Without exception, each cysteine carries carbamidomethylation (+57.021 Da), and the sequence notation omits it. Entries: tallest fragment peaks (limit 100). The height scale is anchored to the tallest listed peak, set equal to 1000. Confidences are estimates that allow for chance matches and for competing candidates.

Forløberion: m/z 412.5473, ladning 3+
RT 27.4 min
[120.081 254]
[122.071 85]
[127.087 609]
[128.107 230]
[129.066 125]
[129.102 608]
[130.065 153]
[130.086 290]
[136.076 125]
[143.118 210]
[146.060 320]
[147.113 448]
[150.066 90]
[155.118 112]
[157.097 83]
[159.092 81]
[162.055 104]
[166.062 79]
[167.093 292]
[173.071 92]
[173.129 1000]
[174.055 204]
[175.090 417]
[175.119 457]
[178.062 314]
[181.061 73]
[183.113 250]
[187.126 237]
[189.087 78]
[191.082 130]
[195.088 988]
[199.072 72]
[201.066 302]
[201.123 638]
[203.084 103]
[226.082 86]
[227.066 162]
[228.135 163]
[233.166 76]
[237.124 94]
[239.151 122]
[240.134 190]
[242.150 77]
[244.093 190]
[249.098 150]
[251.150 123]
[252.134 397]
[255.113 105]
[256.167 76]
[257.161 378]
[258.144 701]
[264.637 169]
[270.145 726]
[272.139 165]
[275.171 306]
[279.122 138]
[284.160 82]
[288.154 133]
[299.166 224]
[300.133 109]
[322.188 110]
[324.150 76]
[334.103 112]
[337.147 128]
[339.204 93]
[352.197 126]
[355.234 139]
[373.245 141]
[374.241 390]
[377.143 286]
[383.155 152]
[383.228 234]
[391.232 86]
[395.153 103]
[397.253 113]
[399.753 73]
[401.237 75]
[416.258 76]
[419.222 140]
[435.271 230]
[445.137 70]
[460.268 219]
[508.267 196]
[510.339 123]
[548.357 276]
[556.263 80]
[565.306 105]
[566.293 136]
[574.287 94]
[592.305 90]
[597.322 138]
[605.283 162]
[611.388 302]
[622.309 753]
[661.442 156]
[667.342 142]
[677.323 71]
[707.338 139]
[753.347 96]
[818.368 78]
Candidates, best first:
1) VTSIQDW(diox)VQK | 90%
Mods: dioxidation on W7
Monoisotopic mass: 1234.6194 Da
Mass error: +0.6 ppm
Matched intensity: 32%
From protein: Haptoglobin (HP, P00738)
Location: 392-401
Protein's organism: Homo sapiens
Precursor neutral mass: 1234.620 Da
Order not fixed by the main ion series: V1-T2
Fragment annotation: 147.113 (y1); 275.171 (y2); 374.241 (y3); 592.305 (y4); 707.338 (y5); 201.123 (b2); 288.154 (b3); 401.237 (b4); 129.102 (y1-H2O); 130.086 (y1-NH3); 257.161 (y2-H2O); 258.144 (y2-NH3); 818.368 (y6-NH3); 183.113 (b2-H2O); 270.145 (b3-H2O); 383.228 (b4-H2O); 173.129 (a2); 373.245 (a4); 159.092 (W immonium)

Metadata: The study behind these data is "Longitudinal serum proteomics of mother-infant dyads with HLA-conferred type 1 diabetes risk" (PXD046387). The sample originates from Homo sapiens. Serum proteomes were profiled longitudinally in mother-infant dyads with HLA-conferred type 1 diabetes susceptibility, where infants were weaned to extensively hydrolyzed or regular infant formula. Maternal samples were taken in pregnancy, at delivery and postpartum, and infant samples from cord blood onward, to study feeding effects, dyad correlations and perinatal and age-related changes. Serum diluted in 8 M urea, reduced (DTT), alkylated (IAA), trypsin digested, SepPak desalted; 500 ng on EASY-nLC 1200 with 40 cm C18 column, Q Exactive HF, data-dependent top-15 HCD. Recorded for this sample: material: serum; clinical group: HLA-conferred type 1 diabetes risk; time: time of delivery. Protein cleavage by trypsin. The peptide ions were fragmented by HCD; the mass spectrometer was Q Exactive HF.